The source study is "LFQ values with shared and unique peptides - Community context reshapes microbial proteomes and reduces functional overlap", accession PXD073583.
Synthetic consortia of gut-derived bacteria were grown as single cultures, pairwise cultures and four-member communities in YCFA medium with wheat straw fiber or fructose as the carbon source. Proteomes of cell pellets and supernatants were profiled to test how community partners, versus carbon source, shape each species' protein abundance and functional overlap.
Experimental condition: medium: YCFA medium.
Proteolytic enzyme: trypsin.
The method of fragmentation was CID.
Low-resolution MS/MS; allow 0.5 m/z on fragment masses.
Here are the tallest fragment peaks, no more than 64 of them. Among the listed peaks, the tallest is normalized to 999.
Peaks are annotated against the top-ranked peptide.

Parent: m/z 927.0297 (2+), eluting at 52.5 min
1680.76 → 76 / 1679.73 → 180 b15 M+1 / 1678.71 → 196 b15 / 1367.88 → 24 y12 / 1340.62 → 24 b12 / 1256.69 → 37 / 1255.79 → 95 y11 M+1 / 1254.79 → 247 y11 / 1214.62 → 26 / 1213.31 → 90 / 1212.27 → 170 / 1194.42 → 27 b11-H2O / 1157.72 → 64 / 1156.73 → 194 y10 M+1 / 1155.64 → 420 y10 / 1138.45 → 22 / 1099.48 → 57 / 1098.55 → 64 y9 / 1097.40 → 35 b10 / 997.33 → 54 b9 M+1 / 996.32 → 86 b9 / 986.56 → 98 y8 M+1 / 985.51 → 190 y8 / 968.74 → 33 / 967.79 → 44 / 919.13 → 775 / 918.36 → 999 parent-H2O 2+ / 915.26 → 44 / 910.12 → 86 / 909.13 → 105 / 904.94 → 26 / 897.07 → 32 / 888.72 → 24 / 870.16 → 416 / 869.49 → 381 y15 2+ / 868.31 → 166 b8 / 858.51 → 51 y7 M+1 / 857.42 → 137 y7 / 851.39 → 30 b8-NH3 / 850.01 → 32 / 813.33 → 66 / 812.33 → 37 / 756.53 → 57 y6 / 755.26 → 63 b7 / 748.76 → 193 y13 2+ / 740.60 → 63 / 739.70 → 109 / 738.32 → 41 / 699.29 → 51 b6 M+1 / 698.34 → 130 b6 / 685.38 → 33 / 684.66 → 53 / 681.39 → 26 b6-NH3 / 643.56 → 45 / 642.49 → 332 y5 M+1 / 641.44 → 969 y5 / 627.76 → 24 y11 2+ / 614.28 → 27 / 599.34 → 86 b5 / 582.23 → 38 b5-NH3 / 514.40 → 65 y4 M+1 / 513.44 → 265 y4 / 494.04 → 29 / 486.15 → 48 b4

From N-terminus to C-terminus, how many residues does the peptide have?
Length: 16 residues.

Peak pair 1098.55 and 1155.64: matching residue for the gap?
Between the peaks lies a gap of 57.09, matching glycine (G), for which the residue mass is 57.02.

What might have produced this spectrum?
DLEQIVGLQTDKPLKR (prob. 0.99)

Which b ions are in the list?
b4, b5, b6, b7, b8, b9, b10, b12 and b15.

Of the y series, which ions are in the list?
y4, y5, y6, y7, y8, y9, y10, y11, y12, y13 and y15.

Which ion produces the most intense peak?
m/z 918.36 is identified as parent-H2O 2+, representing the whole peptide after loss of water.